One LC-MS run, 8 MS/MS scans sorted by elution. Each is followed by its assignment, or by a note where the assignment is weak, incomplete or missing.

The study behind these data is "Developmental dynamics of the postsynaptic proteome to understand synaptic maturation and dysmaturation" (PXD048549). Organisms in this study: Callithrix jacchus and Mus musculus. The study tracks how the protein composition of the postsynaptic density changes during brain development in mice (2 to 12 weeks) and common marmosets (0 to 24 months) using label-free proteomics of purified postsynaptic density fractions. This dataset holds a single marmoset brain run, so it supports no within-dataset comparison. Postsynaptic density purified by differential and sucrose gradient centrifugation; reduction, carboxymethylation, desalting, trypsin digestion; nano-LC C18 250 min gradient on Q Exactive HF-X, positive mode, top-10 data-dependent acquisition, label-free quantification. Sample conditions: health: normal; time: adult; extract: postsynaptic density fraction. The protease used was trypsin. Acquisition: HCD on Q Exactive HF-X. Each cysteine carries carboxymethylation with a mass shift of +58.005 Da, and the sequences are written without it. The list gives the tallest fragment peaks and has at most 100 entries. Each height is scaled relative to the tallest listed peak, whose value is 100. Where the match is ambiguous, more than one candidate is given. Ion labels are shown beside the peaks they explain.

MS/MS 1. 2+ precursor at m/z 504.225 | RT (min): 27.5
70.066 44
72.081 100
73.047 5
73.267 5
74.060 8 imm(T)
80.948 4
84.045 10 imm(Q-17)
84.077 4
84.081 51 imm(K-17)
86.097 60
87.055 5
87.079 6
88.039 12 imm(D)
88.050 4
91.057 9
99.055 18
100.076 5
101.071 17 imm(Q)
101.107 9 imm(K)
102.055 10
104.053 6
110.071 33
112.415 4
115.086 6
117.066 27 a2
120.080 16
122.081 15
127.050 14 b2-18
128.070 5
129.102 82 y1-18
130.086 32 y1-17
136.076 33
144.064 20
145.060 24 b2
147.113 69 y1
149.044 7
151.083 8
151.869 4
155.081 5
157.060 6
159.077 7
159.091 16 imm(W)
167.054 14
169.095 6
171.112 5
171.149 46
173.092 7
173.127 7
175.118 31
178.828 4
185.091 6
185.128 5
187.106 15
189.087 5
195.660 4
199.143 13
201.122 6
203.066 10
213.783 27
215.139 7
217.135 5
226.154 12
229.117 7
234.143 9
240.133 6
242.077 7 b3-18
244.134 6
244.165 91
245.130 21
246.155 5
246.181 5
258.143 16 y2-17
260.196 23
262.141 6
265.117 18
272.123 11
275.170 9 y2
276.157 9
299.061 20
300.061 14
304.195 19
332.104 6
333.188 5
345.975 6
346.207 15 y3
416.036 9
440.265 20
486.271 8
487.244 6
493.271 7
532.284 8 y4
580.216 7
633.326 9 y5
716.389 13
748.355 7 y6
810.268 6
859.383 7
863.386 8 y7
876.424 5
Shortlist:
  GSDDTWAQK: 99%
Chemical formula: C42H62N12O17
Backbone bonds with an ion: 7 of 8
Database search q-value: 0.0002
Species: Callithrix jacchus

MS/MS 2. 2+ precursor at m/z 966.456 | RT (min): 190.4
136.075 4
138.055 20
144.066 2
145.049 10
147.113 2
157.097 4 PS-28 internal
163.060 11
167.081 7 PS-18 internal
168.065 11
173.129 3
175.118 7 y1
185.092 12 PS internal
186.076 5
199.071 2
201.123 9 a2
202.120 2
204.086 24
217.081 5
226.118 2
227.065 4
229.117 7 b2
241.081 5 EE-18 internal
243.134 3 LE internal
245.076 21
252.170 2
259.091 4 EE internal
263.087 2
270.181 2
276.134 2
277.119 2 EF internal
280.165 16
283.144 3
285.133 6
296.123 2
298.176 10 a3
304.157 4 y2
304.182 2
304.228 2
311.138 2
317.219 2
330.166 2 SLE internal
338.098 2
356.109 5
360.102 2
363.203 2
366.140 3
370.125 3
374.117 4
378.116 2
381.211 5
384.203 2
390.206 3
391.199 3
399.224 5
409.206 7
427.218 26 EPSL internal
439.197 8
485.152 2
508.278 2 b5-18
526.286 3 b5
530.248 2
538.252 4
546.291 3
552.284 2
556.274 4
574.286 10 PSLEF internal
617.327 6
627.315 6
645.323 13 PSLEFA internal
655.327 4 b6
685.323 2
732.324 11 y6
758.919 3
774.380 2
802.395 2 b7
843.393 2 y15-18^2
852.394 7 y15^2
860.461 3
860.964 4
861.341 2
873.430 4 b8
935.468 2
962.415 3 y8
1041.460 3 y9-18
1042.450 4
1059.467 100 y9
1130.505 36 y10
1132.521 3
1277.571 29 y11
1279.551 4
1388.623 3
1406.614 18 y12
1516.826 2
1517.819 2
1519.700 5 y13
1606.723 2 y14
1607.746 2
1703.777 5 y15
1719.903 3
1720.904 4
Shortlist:
  VEPSLEFAPTEGNQEER: 99%
Chemical formula: C82H126N22O32
Backbone bonds with an ion: 11 of 16
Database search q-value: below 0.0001
Species: Callithrix jacchus

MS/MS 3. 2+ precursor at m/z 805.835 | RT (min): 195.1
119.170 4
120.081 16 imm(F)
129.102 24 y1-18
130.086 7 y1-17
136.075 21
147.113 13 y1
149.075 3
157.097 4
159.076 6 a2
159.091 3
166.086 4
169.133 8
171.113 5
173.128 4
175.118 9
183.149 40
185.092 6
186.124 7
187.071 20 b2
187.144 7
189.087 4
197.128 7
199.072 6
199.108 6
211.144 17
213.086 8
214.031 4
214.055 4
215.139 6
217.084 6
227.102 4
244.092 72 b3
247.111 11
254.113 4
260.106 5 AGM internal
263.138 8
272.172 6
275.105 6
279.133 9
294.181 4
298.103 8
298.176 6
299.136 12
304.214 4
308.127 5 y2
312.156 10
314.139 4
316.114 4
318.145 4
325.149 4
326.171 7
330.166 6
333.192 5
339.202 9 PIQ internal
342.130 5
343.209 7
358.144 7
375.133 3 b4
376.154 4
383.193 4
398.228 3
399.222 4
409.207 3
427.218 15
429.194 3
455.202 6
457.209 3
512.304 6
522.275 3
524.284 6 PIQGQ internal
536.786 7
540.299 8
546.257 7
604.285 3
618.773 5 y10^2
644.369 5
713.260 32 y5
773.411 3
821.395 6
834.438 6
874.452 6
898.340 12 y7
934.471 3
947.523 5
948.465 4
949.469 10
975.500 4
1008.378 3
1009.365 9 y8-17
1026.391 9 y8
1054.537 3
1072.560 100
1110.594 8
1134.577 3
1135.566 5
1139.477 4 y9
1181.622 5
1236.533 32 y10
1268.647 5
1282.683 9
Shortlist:
  DAGMPIQGQPCFCK: 99%
Chemical formula: C67H103N17O23S3
Backbone bonds with an ion: 9 of 13
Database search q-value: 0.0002

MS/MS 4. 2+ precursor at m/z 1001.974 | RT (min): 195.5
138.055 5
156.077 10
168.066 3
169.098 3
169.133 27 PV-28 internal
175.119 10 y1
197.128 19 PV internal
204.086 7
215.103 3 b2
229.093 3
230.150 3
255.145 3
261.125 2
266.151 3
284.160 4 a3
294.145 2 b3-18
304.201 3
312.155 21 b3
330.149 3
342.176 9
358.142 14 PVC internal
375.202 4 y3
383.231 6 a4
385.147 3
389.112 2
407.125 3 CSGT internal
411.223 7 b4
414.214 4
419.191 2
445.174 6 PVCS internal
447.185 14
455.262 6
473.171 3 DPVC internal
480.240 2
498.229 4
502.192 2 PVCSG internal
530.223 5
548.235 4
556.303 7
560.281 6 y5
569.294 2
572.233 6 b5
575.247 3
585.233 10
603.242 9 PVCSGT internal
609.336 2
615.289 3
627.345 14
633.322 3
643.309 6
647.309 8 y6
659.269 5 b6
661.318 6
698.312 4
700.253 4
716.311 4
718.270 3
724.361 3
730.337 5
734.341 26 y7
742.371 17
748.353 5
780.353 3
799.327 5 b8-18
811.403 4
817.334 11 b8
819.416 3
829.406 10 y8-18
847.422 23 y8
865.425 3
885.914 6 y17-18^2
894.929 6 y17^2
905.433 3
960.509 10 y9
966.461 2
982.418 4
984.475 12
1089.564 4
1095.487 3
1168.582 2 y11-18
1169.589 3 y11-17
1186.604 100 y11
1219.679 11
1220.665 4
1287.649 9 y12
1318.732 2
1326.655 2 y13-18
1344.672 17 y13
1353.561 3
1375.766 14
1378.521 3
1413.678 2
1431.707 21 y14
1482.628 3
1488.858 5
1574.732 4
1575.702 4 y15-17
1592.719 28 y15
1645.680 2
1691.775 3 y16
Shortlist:
  VDPVCSGTPELLSSGQAER: 99%
Chemical formula: C82H135N23O33S
Backbone bonds with an ion: 14 of 18
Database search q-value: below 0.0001
Species: Callithrix jacchus

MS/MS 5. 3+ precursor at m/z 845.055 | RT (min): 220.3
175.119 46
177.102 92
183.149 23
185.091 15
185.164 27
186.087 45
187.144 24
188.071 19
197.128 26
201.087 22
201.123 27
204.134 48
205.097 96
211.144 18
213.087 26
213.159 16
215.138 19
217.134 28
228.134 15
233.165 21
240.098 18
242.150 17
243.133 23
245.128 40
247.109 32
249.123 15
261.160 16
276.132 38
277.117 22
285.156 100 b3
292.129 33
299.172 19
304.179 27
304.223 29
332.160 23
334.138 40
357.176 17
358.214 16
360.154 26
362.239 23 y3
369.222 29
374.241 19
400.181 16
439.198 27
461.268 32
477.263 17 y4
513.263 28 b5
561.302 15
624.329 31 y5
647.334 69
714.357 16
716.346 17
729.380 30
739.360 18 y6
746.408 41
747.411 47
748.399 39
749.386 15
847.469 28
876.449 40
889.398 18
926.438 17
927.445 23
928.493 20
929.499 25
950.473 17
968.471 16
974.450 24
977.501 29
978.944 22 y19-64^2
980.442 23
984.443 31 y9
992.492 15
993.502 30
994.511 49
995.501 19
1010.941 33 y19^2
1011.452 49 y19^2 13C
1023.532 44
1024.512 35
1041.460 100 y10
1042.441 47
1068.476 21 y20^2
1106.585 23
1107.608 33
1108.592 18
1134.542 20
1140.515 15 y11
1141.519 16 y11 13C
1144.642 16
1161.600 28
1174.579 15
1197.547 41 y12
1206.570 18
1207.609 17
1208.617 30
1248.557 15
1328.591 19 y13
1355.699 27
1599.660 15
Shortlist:
  VGQLDPFLGM[Oxidation]MMGVGGGMDFDSKK: 50%
  VGQLDPFLGMM[Oxidation]MGVGGGMDFDSKK: 45%
Species: Callithrix jacchus

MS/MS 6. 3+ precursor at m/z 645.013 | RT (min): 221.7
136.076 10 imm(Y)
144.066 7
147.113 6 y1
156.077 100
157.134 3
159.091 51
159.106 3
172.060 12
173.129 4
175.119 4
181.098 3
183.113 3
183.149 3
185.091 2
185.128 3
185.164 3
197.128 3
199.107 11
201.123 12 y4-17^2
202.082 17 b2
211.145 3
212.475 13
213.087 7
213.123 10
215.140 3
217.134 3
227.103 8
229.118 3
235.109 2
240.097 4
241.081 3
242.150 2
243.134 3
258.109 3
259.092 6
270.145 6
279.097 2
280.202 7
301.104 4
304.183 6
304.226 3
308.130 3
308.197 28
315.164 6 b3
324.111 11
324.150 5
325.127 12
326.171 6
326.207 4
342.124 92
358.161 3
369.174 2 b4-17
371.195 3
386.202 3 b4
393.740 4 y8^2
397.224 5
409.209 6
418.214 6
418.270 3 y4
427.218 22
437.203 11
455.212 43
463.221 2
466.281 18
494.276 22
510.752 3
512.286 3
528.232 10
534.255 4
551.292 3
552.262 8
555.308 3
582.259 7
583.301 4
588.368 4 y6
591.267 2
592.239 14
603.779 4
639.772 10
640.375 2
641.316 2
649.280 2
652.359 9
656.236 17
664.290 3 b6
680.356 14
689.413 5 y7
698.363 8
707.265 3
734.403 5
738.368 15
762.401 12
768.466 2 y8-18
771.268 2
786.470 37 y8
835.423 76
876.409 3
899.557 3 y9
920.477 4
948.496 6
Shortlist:
  SNLAYDIEQLPTGLTGIK: 90%
Chemical formula: C86H141N21O29
Backbone bonds with an ion: 10 of 17
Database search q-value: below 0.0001
Species: Callithrix jacchus

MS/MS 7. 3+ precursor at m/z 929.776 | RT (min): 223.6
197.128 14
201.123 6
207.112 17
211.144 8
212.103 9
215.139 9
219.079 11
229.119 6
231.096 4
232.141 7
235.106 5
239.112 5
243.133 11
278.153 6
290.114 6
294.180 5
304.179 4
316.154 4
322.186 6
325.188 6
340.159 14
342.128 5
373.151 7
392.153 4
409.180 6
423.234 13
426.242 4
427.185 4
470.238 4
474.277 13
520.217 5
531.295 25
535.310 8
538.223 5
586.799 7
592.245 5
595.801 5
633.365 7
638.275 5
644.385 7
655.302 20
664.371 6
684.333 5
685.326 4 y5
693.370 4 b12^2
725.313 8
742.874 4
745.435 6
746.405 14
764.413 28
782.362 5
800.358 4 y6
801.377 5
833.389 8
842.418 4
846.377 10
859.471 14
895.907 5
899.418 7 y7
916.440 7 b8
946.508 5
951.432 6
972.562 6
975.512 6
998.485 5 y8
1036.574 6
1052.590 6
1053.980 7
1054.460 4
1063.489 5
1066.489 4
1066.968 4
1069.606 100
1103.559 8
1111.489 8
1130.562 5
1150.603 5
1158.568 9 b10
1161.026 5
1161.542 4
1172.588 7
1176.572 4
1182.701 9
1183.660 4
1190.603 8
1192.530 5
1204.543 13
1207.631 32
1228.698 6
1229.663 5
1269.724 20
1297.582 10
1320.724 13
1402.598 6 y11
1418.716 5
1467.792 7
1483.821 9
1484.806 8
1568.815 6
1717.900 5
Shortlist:
  SRLEVTDDLEKVCNEVVDTCLYK: 90%
Chemical formula: C117H191N29O45S2
Backbone bonds with an ion: 7 of 22
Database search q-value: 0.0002

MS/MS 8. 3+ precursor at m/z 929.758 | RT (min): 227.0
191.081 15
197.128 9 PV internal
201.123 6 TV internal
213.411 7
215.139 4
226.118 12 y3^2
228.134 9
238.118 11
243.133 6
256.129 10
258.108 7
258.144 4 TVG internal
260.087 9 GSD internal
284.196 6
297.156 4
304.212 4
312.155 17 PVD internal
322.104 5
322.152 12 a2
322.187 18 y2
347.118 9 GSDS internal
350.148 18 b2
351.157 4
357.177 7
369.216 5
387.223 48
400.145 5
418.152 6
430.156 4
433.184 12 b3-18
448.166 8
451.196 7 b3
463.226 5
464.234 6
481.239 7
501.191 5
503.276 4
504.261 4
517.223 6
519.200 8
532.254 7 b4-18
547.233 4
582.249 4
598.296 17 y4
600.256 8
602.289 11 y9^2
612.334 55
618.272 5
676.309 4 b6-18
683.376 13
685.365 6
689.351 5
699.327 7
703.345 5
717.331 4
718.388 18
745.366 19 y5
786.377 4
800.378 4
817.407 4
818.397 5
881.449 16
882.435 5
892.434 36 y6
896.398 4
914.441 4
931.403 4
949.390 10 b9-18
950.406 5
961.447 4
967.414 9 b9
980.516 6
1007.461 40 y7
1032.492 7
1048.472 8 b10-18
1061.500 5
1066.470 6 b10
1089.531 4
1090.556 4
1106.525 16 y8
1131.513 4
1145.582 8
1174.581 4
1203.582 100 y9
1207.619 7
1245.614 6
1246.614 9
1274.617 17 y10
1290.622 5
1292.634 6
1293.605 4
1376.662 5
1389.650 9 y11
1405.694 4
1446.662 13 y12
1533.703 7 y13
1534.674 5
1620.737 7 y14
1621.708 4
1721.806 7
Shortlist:
  YWTVGSDSAVTSSGDAPVDFFFEFR: 99%
Chemical formula: C129H175N29O41
Backbone bonds with an ion: 17 of 24
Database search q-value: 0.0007
Species: Callithrix jacchus